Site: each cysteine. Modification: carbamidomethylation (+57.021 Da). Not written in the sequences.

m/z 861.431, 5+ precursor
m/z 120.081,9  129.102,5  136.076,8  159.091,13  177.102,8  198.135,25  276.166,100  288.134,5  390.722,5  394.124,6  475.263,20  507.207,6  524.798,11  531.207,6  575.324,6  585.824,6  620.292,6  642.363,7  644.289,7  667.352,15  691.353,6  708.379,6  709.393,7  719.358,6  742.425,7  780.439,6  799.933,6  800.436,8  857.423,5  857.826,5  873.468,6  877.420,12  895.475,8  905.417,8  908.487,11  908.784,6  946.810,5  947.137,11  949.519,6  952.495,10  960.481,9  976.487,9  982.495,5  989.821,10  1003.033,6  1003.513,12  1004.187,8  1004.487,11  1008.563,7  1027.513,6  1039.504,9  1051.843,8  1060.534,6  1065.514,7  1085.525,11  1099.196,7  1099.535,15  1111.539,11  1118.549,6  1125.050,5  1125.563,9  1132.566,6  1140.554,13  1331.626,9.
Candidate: RLPDGQLQVTWEDSTTGK(ac)EDTGTFDTVLWAIGRVPDTR (likely); alternatively (ac)-RLPDGQLQVTWEDSTTGKEDTGTFDTVLWAIGRVPDTR (long shot)
The fragments leave the site open.
Neutral mass: 4302.119 Da
Ion assignments under the best match:
120.081 imm F
159.091 imm W
276.166 y2
288.134 int. TW
390.722 b7²⁺
585.824 y10²⁺
642.363 y11²⁺
667.352 b6
742.425 y13²⁺
780.439 b7
799.933 y14²⁺
800.436 y7
857.826 p-H2O⁵⁺
873.468 y15²⁺
908.487 b8
952.495 y17²⁺
1003.033 y18²⁺
1060.534 y19²⁺
1099.535 y29³⁺
1125.050 y20²⁺
1132.566 y30³⁺

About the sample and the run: Sample organism: Homo sapiens. For digestion, trypsin was used. Fragmentation = HCD.